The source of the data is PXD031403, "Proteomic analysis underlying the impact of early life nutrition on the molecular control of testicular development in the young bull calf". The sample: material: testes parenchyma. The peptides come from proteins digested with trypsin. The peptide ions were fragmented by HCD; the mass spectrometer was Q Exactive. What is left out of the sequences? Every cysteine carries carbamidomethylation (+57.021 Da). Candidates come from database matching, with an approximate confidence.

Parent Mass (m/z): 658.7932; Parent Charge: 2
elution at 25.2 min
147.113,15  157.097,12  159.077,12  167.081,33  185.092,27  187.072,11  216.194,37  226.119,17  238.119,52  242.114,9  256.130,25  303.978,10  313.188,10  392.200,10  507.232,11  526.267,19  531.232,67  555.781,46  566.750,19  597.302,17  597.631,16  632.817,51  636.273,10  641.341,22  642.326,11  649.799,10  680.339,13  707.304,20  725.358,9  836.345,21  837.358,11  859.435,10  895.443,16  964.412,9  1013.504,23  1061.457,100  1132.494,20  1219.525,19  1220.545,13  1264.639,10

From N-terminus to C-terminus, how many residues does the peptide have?
Number of residues: 12.

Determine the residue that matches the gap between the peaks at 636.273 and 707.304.
Gap: 71.031 | Match: alanine (A) | Residue mass: 71.037

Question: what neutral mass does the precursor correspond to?
1315.572 Da; that is (m/z − 1.00728) times 2.

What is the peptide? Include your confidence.
PSAPQEAEDNMK - 99%

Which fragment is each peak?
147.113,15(y1)  157.097,12(a2)  159.077,12(internal SA)  167.081,33(b2-H2O)  185.092,27(b2)  187.072,11(unknown)  216.194,37(unknown)  226.119,17(internal PQ)  238.119,52(b3-H2O)  242.114,9(unknown)  256.130,25(b3)  303.978,10(unknown)  313.188,10(unknown)  392.200,10(y3)  507.232,11(unknown)  526.267,19(unknown)  531.232,67(y9++)  555.781,46(unknown)  566.750,19(y10++)  597.302,17(unknown)  597.631,16(unknown)  632.817,51(unknown)  636.273,10(y5)  641.341,22(unknown)  642.326,11(unknown)  649.799,10(unknown)  680.339,13(unknown)  707.304,20(y6)  725.358,9(unknown)  836.345,21(y7)  837.358,11(unknown)  859.435,10(unknown)  895.443,16(unknown)  964.412,9(y8)  1013.504,23(unknown)  1061.457,100(y9)  1132.494,20(y10)  1219.525,19(y11)  1220.545,13(unknown)  1264.639,10(unknown)